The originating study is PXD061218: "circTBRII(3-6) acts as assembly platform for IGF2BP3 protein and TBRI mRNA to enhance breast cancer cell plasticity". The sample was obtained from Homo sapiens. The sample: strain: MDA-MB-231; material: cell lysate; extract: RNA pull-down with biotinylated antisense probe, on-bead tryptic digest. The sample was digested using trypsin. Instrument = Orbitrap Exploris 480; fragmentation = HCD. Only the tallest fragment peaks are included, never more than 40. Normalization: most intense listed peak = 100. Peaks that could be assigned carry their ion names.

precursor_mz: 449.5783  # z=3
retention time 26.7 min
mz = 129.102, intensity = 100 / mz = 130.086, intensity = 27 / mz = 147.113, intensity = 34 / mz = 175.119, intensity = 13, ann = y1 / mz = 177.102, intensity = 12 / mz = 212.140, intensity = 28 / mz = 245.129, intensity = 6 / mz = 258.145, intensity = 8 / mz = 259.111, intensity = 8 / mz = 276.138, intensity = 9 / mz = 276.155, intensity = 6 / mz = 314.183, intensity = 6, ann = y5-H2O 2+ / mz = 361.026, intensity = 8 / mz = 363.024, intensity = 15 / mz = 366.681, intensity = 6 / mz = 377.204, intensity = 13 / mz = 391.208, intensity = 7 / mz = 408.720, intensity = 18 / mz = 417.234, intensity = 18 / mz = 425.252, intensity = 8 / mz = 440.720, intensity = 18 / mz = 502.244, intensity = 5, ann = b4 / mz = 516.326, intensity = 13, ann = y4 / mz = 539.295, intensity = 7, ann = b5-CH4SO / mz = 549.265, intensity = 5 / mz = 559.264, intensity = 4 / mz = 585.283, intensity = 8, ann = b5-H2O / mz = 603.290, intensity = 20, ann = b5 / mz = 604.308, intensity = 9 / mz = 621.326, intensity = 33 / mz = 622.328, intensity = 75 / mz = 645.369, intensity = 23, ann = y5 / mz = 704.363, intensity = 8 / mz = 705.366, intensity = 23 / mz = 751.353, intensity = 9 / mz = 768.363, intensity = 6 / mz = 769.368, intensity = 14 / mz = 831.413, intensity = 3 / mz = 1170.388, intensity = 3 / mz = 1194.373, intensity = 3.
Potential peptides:
1) M[Oxidation]RPTTVENVKR 90%
Formula: C55H99N19O18S | Theoretical neutral mass: 1345.7136 Da | Matched intensity: 15% | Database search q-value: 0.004 | Protein match: Bifunctional 3'-5' exonuclease/ATP-dependent helicase WRN (WRN, Q14191) | Position in protein: 1190-1200 | Organism: Homo sapiens | Neutral mass: 1345.713 Da | Residues whose order the peaks leave open: M1-T4, N8-K10